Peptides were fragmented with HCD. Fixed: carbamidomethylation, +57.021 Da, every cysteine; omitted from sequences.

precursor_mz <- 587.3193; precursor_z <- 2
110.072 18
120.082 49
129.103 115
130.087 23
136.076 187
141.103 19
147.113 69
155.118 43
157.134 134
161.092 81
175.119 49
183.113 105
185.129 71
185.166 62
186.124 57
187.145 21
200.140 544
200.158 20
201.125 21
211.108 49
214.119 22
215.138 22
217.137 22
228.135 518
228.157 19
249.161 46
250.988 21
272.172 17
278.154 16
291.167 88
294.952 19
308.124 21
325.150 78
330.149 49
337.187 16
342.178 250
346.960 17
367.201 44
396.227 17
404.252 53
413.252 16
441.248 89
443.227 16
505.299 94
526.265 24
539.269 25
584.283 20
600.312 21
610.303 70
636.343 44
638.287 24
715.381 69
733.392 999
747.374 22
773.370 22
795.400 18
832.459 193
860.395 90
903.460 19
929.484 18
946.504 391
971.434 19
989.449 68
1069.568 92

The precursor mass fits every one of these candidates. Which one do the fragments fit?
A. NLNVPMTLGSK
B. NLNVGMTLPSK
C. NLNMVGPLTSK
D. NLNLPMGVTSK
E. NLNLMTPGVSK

Chosen: A (NLNVPMTLGSK). Matching b and y ions: 12 for A, 8 for B, 5 for C, 5 for D and 5 for E.

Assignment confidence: secure, 99%
Annotated peaks:
  147.113 y1 +K
  291.167 y3 +GS
  404.252 y4 +L
  505.299 y5 +T
  636.343 y6 +M
  733.392 y7 +P
  367.201 y7^2
  832.459 y8 +V
  946.504 y9 +N
  228.135 b2 +NL
  342.178 b3 +N
  441.248 b4 +V
  129.103 y1-18
  130.087 y1-17
  715.381 y7-18
  929.484 y9-17
  211.108 b2-17
  325.150 b3-17
  200.140 a2
  413.252 a4
  186.124 NV-28 internal
  187.145 TL-28 internal
  214.119 NV internal
  215.138 TL internal
  330.149 PMT internal